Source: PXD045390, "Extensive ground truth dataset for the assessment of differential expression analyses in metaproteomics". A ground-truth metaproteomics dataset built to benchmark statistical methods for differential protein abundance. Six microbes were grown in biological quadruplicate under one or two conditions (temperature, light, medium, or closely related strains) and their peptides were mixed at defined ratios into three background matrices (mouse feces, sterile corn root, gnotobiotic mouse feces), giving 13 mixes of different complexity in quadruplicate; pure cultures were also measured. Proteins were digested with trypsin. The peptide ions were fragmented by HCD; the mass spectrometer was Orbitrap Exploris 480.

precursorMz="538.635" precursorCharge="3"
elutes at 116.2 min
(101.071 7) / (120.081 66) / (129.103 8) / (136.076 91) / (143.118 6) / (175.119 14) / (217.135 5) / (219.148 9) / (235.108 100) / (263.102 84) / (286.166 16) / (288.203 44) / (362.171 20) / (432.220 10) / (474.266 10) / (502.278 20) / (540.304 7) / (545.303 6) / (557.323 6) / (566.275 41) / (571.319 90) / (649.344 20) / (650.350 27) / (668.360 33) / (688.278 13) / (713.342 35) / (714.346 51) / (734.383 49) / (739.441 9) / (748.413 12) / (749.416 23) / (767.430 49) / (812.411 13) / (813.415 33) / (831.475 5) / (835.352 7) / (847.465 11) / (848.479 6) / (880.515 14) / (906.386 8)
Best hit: TPLLDQVIYPADLR
Chance of being right: 0.99
Other contenders: nothing close
Mods: none | Formula: C74H120N18O22 | Calculated monoisotopic mass: 1612.8825 Da | Backbone bonds with an ion: 8 of 13 | Observed mass: 1612.883 Da | Stretches of unproven order: T1-D5, A11-D12
Interpreted peaks: 175.119 -> y1, 288.203 -> y2, 474.266 -> y4, 571.319 -> y5, 286.166 -> y5^2, 734.383 -> y6, 847.465 -> y7, 540.304 -> b5, 668.360 -> b6, 767.430 -> b7, 880.515 -> b8, 748.413 -> y13-17^2, 650.350 -> b6-18, 749.416 -> b7-18, 101.071 -> immonium Q, 136.076 -> immonium Y
Another precursor seems to contribute: DFVFPM(ox)FR (2+), giving 263.102 -> b2, 362.171 -> b3, 566.275 -> y4, 713.342 -> y5, 812.411 -> y6